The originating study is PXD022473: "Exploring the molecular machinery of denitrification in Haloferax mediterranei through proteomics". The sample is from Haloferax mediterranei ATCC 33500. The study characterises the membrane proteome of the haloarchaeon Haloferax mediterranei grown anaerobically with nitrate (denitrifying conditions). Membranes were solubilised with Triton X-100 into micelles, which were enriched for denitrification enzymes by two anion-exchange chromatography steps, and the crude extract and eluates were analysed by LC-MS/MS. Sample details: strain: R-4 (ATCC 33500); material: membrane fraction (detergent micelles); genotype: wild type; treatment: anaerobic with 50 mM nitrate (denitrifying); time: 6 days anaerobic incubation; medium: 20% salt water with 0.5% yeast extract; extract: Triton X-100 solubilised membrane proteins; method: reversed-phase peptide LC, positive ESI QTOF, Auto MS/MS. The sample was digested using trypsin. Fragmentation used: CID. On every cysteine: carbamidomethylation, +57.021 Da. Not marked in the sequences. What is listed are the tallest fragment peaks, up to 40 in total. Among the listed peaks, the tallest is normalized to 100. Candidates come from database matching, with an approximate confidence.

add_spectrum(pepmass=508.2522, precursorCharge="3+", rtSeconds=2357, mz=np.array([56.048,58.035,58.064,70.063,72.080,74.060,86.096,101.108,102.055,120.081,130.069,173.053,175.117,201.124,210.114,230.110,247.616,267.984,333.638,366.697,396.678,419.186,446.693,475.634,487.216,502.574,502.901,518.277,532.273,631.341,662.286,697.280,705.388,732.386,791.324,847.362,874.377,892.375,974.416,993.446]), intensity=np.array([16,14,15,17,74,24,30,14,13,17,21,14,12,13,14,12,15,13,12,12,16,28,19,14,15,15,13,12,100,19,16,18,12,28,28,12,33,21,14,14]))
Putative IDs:
- FRADGDETVLEDR, probability 90%
Modifications: none
Chemical formula: C63H99N19O25
Matched intensity: 66%
Backbone bonds with an ion: 6 of 12
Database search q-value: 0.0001
Neutral mass: 1521.735 Da
Order not fixed by the main ion series: F1-D6, E11-D12
Peak assignments: {"y4": 532.273, "Imm-V": 72.080, "b8-H2O": 874.377, "Imm-L/I": 86.096, "y3": 419.186, "y6": 732.386, "b7": 791.324, "Imm-T": 74.060, "b8": 892.375, "y5": 631.341, "b8²⁺": 446.693, "Imm-F": 120.081, "b6": 662.286, "b9-H2O²⁺": 487.216, "precursor-NH3³⁺": 502.574, "b9-NH3": 974.416, "DG internal": 173.053, "Imm-E": 102.055, "TV internal": 201.124, "y6²⁺": 366.697, "y1": 175.117}